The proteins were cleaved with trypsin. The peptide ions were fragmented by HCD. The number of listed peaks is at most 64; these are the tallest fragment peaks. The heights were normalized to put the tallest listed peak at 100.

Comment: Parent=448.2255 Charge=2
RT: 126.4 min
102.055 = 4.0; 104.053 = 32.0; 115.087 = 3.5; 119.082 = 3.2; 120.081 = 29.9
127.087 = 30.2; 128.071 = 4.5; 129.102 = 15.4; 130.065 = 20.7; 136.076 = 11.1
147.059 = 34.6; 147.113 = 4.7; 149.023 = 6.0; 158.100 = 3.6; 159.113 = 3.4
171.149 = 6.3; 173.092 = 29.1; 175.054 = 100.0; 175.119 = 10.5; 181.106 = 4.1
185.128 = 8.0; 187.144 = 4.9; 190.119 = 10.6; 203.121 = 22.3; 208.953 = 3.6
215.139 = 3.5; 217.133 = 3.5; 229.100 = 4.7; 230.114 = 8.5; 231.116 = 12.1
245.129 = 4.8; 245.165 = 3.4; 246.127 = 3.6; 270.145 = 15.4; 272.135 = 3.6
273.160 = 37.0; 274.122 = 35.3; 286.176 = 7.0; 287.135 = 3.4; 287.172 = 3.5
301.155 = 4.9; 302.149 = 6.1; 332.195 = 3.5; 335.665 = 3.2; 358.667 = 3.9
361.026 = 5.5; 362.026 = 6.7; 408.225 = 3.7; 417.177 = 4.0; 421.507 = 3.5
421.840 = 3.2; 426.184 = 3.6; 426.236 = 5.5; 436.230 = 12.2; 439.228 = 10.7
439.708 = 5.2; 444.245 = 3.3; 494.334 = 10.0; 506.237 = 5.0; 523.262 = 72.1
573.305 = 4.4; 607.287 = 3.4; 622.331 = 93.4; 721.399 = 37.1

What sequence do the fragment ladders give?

For the precursor at m/z 448.2255 in charge state 2+, the neutral mass is 894.436 Da.

From the C-terminus, the y series, with water plus one proton (19.018) as its origin:
y1 175.119: +156.101 = R
y3 436.230: +261.111 = a gap that may be F + N (this step gives no order)
y4 523.262: +87.032 = S
y5 622.331: +99.069 = V
y6 721.399: +99.068 = V
What remains between the final y ion and the whole peptide (MH+)? 174.04 = a gap consistent with S + S

b ions read from the N-terminal end; the starting point is a proton (1.007):
b? 175.054: +174.047 = a gap consistent with S + S
b? 274.122: +99.068 = V
b? 607.287: +333.165 = a gap that may be F + W (this step gives no order)
From: last b ion; to: whole peptide (MH+ - H2O); difference: 270.15 = a gap that may be N + R (this step gives no order)

The complement of y 436.230 lies 147.07 from b 607.287: F
The complement of y 175.119 lies 114.04 from b 607.287: N

Putting the steps together: [174.047]VVSFNR. This is not a full sequence.

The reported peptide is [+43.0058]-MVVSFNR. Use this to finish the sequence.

174.047 = [+43.0058]-M (calculated 174.046)
Peptide mass: 894.438 Da (calculated).

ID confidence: 99%
Labelled peaks: y1 (175.12); y3 (436.23); y4 (523.26); y5 (622.33); y6 (721.40); b1 (175.05); b2 (274.12); b5 (607.29); y2-NH3 (272.14); y4-NH3 (506.24); a1 (147.06); a2 (246.13); int(VVS) (286.18); immonium M (104.05); immonium F (120.08)